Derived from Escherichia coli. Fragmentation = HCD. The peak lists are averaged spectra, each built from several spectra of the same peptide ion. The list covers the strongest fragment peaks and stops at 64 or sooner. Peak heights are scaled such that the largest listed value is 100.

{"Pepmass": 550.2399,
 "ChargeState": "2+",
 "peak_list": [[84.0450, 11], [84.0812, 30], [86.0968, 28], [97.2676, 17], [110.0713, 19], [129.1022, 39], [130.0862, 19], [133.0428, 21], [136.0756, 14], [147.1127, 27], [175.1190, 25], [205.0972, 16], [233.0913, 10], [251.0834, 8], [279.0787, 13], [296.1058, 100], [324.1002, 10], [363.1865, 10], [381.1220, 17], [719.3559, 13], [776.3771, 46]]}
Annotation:
* 147.1127 = y1
* 363.1865 = y3
* 719.3559 = y7
* 776.3771 = y8
* 324.1002 = b2
* 381.1220 = b3
* 129.1022 = y1-H2O
* 130.0862 = y1-NH3
* 133.0428 = a1
* 296.1058 = a2
* 84.0450 = imm(E-H2O)
* 84.0812 = imm(K-NH3)
* 136.0756 = imm(Y)
Top hit: C[+57.0215]YGPSATSEK (prob. 90%)
Mods: carbamidomethylation on C1; Monoisotopic mass: 1098.4652 Da; Explained intensity: 72%; Order not shown by the fragments: C1-Y2, P4-T7, S8-E9